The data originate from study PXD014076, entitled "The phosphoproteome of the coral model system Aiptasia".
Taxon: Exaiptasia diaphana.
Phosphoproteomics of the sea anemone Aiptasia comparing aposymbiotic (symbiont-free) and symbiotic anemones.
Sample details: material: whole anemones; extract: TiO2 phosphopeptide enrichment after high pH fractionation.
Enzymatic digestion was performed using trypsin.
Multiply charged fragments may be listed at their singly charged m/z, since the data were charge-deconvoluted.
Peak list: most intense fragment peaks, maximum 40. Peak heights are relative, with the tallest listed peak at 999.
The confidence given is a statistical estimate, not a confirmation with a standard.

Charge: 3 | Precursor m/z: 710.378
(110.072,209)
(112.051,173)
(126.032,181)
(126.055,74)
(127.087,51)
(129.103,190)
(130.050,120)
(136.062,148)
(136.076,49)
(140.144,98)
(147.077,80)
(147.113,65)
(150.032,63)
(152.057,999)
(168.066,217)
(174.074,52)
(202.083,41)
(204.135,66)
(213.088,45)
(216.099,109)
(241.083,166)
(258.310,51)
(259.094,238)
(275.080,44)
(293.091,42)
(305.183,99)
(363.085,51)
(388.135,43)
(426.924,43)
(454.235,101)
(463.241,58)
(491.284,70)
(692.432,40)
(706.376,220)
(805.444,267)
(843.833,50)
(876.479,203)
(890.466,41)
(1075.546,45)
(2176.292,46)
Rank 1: KQEHLTSTLSQAVTNSVTGK
P(correct): 90%
PTMs: none; Chemical formula: C89H153N27O33; Share of listed intensity explained: 31%; Bonds covered: 8 of 19; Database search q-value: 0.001; Source protein: Enhancer of mRNA-decapping protein 4 (A0A913YNN4); Taxon: Exaiptasia diaphana; Precursor neutral mass: 2128.112 Da; Stretches of unproven order: K1-T8, L9-Q11, T14-N15, S16-V17
Matched peaks: 805.44 = y8, 706.38 = y7, 110.07 = imm H, 876.48 = y9, 129.10 = y1-18, 454.24 = b8-18^2, 305.18 = y3, 491.28 = y5, 204.14 = y2, 147.11 = y1, 463.24 = b8^2